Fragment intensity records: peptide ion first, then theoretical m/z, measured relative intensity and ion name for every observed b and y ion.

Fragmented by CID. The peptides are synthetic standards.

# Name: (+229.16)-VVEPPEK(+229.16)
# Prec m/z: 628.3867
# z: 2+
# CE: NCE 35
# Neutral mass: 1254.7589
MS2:
    329.239 = 20.00 "b1"
    350.216 = 2.00 "y4++"
    376.276 = 14.00 "y1"
    428.307 = 17.00 "b2"
    505.318 = 4.00 "y2"
    557.350 = 72.02 "b3"
    602.371 = 11.00 "y3"
    654.402 = 3.00 "b4"
    699.424 = 100.00 "y4"
    828.466 = 12.00 "y5"
    880.498 = 7.00 "b6"
    927.535 = 20.00 "y6"
$$$$

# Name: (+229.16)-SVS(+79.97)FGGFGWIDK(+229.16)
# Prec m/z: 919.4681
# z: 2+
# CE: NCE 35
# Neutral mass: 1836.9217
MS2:
    317.202 = 8.89 "b1"
    376.276 = 100.00 "y1"
    416.271 = 16.67 "b2"
    491.303 = 25.56 "y2"
    497.782 = 1.11 "y6++"
    583.269 = 3.33 "b3"
    604.387 = 22.22 "y3"
    628.337 = 2.22 "y9++"
    711.836 = 2.22 "y10++"
    730.337 = 8.89 "b4"
    761.371 = 1.11 "y11++"
    787.359 = 15.56 "b5"
    790.466 = 17.78 "y4"
    844.380 = 11.11 "b6"
    847.488 = 52.22 "y5"
    991.449 = 15.56 "b7"
    994.556 = 16.67 "y6"
    1048.470 = 8.89 "b8"
    1051.577 = 18.90 "y7"
    1108.599 = 36.68 "y8"
    1234.550 = 10.00 "b9"
    1255.667 = 62.24 "y9"
    1347.634 = 12.22 "b10"
    1422.666 = 6.67 "y10"
    1462.661 = 44.44 "b11"
    1521.734 = 1.11 "y11"
$$$$

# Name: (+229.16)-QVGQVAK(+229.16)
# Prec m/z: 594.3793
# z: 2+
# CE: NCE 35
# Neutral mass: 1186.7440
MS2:
    358.229 = 99.02 "b1"
    366.234 = 5.00 "y5++"
    376.276 = 60.99 "y1"
    447.313 = 60.01 "y2"
    457.297 = 74.02 "b2"
    514.319 = 29.00 "b3"
    546.381 = 30.00 "y3"
    642.377 = 39.99 "b4"
    674.440 = 32.01 "y4"
    731.461 = 85.99 "y5"
    741.446 = 36.01 "b5"
    812.483 = 38.99 "b6"
    830.530 = 100.00 "y6"
$$$$

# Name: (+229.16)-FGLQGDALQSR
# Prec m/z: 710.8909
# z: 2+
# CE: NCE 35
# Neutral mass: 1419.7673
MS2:
    262.151 = 1.00 "y2"
    373.693 = 2.00 "y7++"
    377.239 = 10.00 "b1"
    390.210 = 2.00 "y3"
    434.260 = 8.00 "b2"
    503.294 = 3.00 "y4"
    547.344 = 14.00 "b3"
    574.331 = 100.00 "y5"
    675.403 = 14.00 "b4"
    689.358 = 3.00 "y6"
    732.424 = 3.00 "b5"
    746.379 = 11.00 "y7"
    847.451 = 87.99 "b6"
    874.438 = 10.00 "y8"
    918.488 = 12.00 "b7"
    987.522 = 4.00 "y9"
    1031.572 = 12.00 "b8"
    1044.543 = 20.00 "y10"
    1159.631 = 6.00 "b9"
    1246.663 = 5.00 "b10"
$$$$

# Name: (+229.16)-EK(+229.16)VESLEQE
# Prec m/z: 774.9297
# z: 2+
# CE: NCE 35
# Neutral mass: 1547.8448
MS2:
    359.213 = 6.00 "b1"
    472.794 = 14.00 "b4++"
    516.310 = 21.00 "b5++"
    572.853 = 29.00 "b6++"
    637.374 = 100.00 "b7++"
    701.403 = 87.01 "b8++"
    716.471 = 4.00 "b2"
    734.320 = 1.00 "y6"
    815.539 = 5.00 "b3"
    944.582 = 9.00 "b4"
    1031.614 = 4.00 "b5"
    1144.698 = 6.00 "b6"
    1190.647 = 4.00 "y8"
    1273.740 = 11.00 "b7"
$$$$

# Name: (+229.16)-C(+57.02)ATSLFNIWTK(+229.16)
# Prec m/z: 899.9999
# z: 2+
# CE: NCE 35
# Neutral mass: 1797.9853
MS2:
    376.276 = 38.99 "y1"
    390.201 = 29.00 "b1"
    461.238 = 21.00 "b2"
    477.323 = 48.00 "y2"
    562.286 = 29.00 "b3"
    619.361 = 2.00 "y8++"
    649.318 = 33.01 "b4"
    663.403 = 100.00 "y3"
    762.402 = 47.00 "b5"
    776.487 = 26.00 "y4"
    890.530 = 35.01 "y5"
    909.470 = 24.00 "b6"
    1023.513 = 52.98 "b7"
    1037.598 = 58.01 "y6"
    1136.597 = 73.00 "b8"
    1150.682 = 23.00 "y7"
    1237.714 = 34.01 "y8"
    1322.677 = 25.00 "b9"
    1338.762 = 28.00 "y9"
    1409.799 = 28.00 "y10"
    1423.724 = 18.01 "b10"
$$$$

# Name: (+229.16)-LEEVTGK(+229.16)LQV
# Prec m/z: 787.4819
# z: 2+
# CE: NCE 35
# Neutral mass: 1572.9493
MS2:
    343.254 = 9.00 "b1"
    472.297 = 18.99 "b2"
    601.339 = 30.00 "b3"
    608.371 = 42.99 "b7++"
    664.913 = 54.98 "b8++"
    700.408 = 18.99 "b4"
    716.487 = 4.00 "y4"
    728.942 = 100.00 "b9++"
    801.456 = 7.00 "b5"
    858.477 = 4.00 "b6"
    874.556 = 26.00 "y6"
    973.624 = 17.00 "y7"
    1102.667 = 18.01 "y8"
    1215.735 = 2.00 "b7"
    1231.710 = 17.00 "y9"
    1328.819 = 2.00 "b8"
$$$$

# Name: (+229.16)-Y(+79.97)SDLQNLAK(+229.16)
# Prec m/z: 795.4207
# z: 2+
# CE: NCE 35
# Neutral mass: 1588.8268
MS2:
    376.276 = 41.99 "y1"
    447.313 = 32.01 "y2"
    473.200 = 11.00 "b1"
    560.397 = 23.00 "y3"
    674.440 = 27.00 "y4"
    675.259 = 100.00 "b3"
    788.343 = 12.00 "b4"
    802.498 = 5.00 "y5"
    915.582 = 89.99 "y6"
    916.401 = 50.00 "b5"
    1030.609 = 26.00 "y7"
    1117.641 = 17.00 "y8"
    1143.528 = 31.01 "b7"
    1214.566 = 34.01 "b8"
$$$$

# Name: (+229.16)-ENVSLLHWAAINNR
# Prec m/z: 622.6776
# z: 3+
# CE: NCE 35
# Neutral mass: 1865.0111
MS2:
    289.162 = 1.00 "y2"
    329.685 = 1.00 "y6++"
    359.213 = 3.00 "b1"
    403.205 = 7.00 "y3"
    422.725 = 1.00 "y7++"
    473.256 = 8.00 "b2"
    491.254 = 25.00 "y8++"
    511.795 = 60.01 "b7++"
    516.289 = 17.00 "y4"
    547.796 = 6.00 "y9++"
    572.324 = 12.00 "b3"
    587.326 = 48.00 "y5"
    604.338 = 33.01 "y10++"
    640.353 = 41.99 "b9++"
    647.854 = 7.00 "y11++"
    658.363 = 93.02 "y6"
    659.356 = 45.00 "b4"
    675.872 = 31.01 "b10++"
    697.389 = 3.00 "y12++"
    732.414 = 7.00 "b11++"
    754.410 = 14.00 "y13++"
    772.440 = 45.00 "b5"
    789.435 = 9.00 "b12++"
    844.442 = 97.02 "y7"
    846.457 = 21.00 "b13++"
    885.524 = 100.00 "b6"
    981.501 = 14.00 "y8"
    1022.583 = 6.00 "b7"
    1094.585 = 2.00 "y9"
$$$$

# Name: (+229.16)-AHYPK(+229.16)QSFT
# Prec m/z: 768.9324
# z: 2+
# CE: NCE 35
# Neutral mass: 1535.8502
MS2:
    301.207 = 22.00 "b1"
    438.266 = 34.01 "b2"
    528.324 = 12.00 "b5++"
    550.303 = 3.00 "y7++"
    592.353 = 26.00 "b6++"
    601.330 = 48.00 "b3"
    618.832 = 10.00 "y8++"
    635.869 = 22.00 "b7++"
    698.382 = 2.00 "b4"
    709.403 = 43.99 "b8++"
    839.482 = 4.00 "y5"
    936.535 = 100.00 "y6"
    1055.640 = 2.00 "b5"
    1099.599 = 32.01 "y7"
    1236.657 = 18.99 "y8"
$$$$

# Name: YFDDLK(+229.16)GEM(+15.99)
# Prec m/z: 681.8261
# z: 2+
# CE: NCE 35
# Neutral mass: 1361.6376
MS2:
    295.096 = 2.17 "y2"
    311.139 = 10.87 "b2"
    352.117 = 26.10 "y3"
    411.733 = 4.35 "y5++"
    426.166 = 13.05 "b3"
    469.247 = 2.17 "y6++"
    506.271 = 4.35 "b6++"
    526.760 = 21.74 "y7++"
    541.193 = 15.22 "b4"
    599.303 = 67.38 "b8++"
    600.294 = 17.40 "y8++"
    654.277 = 21.74 "b5"
    709.375 = 54.35 "y4"
    822.459 = 23.91 "y5"
    937.486 = 21.74 "y6"
    1011.535 = 100.00 "b6"
    1052.513 = 41.31 "y7"
    1068.556 = 13.05 "b7"
    1197.599 = 47.83 "b8"
$$$$

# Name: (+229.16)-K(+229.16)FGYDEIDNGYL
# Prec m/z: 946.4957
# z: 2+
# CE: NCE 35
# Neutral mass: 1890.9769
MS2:
    587.428 = 6.00 "b1"
    599.829 = 18.99 "b6++"
    656.371 = 13.00 "b7++"
    713.885 = 100.00 "b8++"
    734.497 = 2.00 "b2"
    770.906 = 50.00 "b9++"
    791.518 = 4.00 "b3"
    799.417 = 39.99 "b10++"
    823.383 = 3.00 "y7"
    880.948 = 68.99 "b11++"
    938.410 = 1.00 "y8"
    954.581 = 1.00 "b4"
    1069.608 = 18.99 "b5"
    1101.474 = 1.00 "y9"
    1198.651 = 6.00 "b6"
    1311.735 = 6.00 "b7"
    1426.762 = 5.00 "b8"
    1597.826 = 1.00 "b10"
$$$$